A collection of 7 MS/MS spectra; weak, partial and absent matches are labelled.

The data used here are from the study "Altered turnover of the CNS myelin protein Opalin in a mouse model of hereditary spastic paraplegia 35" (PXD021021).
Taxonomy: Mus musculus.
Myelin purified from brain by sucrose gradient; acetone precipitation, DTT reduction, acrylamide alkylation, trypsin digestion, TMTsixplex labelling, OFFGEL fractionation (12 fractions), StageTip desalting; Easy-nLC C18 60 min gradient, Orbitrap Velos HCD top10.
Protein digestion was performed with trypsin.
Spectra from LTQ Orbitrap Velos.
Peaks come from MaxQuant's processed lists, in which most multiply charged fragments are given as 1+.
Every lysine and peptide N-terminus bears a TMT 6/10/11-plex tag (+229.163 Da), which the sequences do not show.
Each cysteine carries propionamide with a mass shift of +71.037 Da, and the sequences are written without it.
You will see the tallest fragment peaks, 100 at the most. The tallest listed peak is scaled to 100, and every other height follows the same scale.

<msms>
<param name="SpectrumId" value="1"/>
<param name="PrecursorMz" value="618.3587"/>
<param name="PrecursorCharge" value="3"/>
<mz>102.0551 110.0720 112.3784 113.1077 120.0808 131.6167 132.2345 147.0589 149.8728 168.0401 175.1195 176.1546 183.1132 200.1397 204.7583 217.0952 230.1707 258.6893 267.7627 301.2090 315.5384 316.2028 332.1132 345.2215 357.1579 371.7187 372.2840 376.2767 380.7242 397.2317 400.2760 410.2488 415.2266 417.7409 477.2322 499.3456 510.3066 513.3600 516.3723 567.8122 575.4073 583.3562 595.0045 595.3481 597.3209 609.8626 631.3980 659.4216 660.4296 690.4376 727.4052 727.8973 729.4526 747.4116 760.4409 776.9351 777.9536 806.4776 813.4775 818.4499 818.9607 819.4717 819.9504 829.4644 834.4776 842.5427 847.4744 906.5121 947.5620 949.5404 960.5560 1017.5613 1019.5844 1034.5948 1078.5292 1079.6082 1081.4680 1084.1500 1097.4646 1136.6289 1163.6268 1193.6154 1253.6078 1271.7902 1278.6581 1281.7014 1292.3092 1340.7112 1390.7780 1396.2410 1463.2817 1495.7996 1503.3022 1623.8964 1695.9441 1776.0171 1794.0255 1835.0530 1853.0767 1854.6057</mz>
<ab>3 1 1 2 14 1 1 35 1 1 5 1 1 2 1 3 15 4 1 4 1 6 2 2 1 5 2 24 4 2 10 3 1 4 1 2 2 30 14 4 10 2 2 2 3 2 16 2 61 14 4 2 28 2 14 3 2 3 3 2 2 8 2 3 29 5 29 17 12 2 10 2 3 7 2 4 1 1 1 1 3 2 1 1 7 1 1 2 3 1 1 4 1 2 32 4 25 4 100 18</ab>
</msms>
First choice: no confident match

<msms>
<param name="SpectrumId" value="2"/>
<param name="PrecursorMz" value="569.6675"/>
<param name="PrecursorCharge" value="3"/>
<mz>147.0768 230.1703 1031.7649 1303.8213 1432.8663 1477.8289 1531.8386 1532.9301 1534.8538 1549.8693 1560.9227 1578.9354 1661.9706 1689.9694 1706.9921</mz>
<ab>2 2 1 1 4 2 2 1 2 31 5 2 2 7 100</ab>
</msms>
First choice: TKEKEEQQ (fairly high, 90%)
Mass error: -0.7 ppm
Fragment ions: y1 at 147.0768 | whole tag at 230.1703 | b5 at 1303.8213 | b6 at 1432.8663 | a7 at 1532.9301 | b7 at 1560.9227 | precursor at 1706.9921

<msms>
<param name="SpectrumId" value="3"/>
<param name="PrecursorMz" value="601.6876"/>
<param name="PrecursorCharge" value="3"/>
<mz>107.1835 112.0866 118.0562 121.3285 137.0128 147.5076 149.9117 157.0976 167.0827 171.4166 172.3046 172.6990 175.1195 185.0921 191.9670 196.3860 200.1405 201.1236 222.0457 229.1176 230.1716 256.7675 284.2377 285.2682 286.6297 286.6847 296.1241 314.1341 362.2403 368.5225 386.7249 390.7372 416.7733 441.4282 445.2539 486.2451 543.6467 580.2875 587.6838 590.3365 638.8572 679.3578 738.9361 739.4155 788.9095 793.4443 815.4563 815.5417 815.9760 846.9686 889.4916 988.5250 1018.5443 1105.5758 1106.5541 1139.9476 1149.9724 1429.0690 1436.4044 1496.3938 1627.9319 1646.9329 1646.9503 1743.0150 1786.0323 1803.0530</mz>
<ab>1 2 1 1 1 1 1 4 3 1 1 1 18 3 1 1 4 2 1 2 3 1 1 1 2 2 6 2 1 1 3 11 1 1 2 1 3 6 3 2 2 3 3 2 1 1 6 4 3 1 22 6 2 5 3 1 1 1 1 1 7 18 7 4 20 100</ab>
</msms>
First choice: LKDSEAELQRR (fairly high, 90%)
Mass error: -0.3 ppm
Fragment ions: R-NH3 immonium at 112.0866 | y1 at 175.1195 | whole tag at 230.1716 | y4²⁺ at 286.6847 | y9³⁺ at 368.5225 | y6²⁺ at 386.7249 | y8-NH3²⁺ at 486.2451 | b3 at 815.5417 | y8 at 988.5250 | precursor at 1803.0530

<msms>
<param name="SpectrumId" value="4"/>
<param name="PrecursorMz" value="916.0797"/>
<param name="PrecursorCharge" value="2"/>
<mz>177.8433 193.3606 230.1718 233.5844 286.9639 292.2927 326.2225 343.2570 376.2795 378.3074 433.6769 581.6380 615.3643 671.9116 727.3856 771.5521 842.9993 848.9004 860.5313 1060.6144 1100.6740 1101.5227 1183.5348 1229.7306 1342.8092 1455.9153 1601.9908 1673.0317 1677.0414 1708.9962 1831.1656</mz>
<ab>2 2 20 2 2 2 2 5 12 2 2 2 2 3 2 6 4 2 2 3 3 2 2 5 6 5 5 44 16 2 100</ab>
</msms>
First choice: IAKAEEELIK (high, 99%)
Mass error: +0.7 ppm
Fragment ions: whole tag at 230.1718 | b1 at 343.2570 | y1 at 376.2795 | b7²⁺ at 615.3643 | b8²⁺ at 671.9116 | b3 at 771.5521 | y5 at 860.5313 | y7 at 1060.6144 | b6 at 1100.6740 | b7 at 1229.7306 | b8 at 1342.8092 | b9 at 1455.9153 | precursor at 1831.1656

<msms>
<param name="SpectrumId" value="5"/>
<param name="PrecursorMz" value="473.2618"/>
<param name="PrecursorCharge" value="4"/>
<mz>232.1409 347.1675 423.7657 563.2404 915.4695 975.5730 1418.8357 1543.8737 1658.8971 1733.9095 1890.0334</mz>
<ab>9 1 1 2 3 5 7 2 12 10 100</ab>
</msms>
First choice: MKQEPVRTDDGR (fairly high, 90%)
Mass error: -0.7 ppm
Fragment ions: y2 at 232.1409 | y3 at 347.1675 | b3²⁺ at 423.7657 | y5 at 563.2404 | y8 at 915.4695 | b4 at 975.5730 | b9 at 1543.8737 | b10 at 1658.8971 | precursor at 1890.0334

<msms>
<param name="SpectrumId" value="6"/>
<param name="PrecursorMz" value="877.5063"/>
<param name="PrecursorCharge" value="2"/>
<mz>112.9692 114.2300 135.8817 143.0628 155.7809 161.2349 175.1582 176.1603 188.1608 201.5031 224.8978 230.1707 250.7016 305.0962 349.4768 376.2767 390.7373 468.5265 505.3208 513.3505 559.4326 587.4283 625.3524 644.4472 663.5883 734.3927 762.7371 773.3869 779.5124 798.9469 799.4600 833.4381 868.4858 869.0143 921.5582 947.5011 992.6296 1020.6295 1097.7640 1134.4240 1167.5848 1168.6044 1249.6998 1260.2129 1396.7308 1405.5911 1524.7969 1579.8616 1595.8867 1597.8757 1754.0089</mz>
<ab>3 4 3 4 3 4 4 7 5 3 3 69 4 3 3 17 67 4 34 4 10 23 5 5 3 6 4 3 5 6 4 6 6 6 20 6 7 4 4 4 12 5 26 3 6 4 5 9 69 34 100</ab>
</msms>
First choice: KGYNVNDEK (high, 99%)
Mass error: +0.1 ppm
Fragment ions: whole tag at 230.1707 | y1 at 376.2767 | y2 at 505.3208 | a1 at 559.4326 | b1 at 587.4283 | b7²⁺ at 625.3524 | b2 at 644.4472 | y4 at 734.3927 | a3 at 779.5124 | b4 at 921.5582 | y6 at 947.5011 | a5 at 992.6296 | b5 at 1020.6295 | y8 at 1167.5848 | b7 at 1249.6998 | precursor at 1754.0089

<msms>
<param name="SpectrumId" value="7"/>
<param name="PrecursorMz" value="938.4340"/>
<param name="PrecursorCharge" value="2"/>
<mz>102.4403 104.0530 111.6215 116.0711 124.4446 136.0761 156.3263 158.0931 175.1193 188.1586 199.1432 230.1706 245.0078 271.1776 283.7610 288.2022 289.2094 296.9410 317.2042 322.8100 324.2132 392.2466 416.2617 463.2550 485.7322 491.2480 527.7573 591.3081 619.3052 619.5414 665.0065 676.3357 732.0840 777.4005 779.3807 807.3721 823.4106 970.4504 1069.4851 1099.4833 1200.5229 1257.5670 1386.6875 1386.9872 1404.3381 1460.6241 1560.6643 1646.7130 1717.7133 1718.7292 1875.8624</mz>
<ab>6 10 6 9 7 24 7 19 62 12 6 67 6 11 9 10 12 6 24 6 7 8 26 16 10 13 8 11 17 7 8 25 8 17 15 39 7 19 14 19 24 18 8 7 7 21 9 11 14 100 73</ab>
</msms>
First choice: SCQGMYETMEQLR (high, 99%)
Mass error: +0.4 ppm
Fragment ions: M immonium at 104.0530 | Y immonium at 136.0761 | y1-NH3 at 158.0931 | y1 at 175.1193 | whole tag at 230.1706 | y2-NH3 at 271.1776 | y2 at 288.2022 | a1 at 289.2094 | b1 at 317.2042 | y3 at 416.2617 | a2 at 463.2550 | b2 at 491.2480 | a3 at 591.3081 | b3 at 619.3052 | b4 at 676.3357 | y6 at 777.4005 | a5 at 779.3807 | b5 at 807.3721 | b6 at 970.4504 | y8 at 1069.4851 | b7 at 1099.4833 | b8 at 1200.5229 | y10 at 1257.5670 | b10 at 1460.6241 | precursor at 1875.8624